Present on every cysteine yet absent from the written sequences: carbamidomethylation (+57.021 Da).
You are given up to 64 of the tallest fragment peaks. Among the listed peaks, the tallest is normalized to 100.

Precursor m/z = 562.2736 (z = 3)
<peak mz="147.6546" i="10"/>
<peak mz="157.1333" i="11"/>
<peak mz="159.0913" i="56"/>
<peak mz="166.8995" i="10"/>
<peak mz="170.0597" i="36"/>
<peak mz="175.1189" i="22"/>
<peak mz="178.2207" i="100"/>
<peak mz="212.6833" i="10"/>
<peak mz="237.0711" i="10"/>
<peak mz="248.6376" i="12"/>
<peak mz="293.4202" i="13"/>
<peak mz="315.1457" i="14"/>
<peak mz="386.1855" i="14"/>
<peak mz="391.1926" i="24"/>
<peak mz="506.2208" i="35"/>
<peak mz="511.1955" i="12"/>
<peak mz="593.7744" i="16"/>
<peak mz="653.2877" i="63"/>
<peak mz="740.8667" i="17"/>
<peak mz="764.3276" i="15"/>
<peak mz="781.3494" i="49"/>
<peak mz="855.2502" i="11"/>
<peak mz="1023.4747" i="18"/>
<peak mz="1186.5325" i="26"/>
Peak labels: 159.0913 (Imm-W) | 175.1189 (y1) | 315.1457 (b2) | 386.1855 (b3) | 391.1926 (y3) | 506.2208 (y4) | 593.7744 (y8++) | 653.2877 (y5) | 740.8667 (y11-H2O++) | 764.3276 (y6-NH3) | 781.3494 (y6) | 1023.4747 (y7) | 1186.5325 (y8)
Leading candidate: WQAIYK(gg)QFDTDR
Estimated probability: 99%
Alternative assignments: n/a
Mods: a diglycine remnant of ubiquitin on K6
Monoisotopic mass: 1683.8005 Da
Error: -0.9 ppm
Matched intensity: 61%
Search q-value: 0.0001
Source protein: Calpain small subunit 1 (CAPNS1, P04632)
Organism: Homo sapiens
Observed mass: 1683.799 Da
Order not fixed by the main ion series: W1-Q2, T10-D11

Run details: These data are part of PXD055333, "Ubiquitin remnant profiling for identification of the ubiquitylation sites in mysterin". The specimen is from Homo sapiens. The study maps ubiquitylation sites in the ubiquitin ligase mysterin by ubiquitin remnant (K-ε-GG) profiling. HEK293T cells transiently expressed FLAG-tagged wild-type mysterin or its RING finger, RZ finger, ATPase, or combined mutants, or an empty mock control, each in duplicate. The sample: strain: HEK293T; material: cells; genotype: mysterin RING finger and ATPase mutant (H4014N/K2426A/K2775A) overexpression; extract: K-ε-GG ubiquitin remnant peptide enrichment. Proteins were subjected to digestion with trypsin. Instrument = Orbitrap Fusion Lumos; fragmentation = HCD.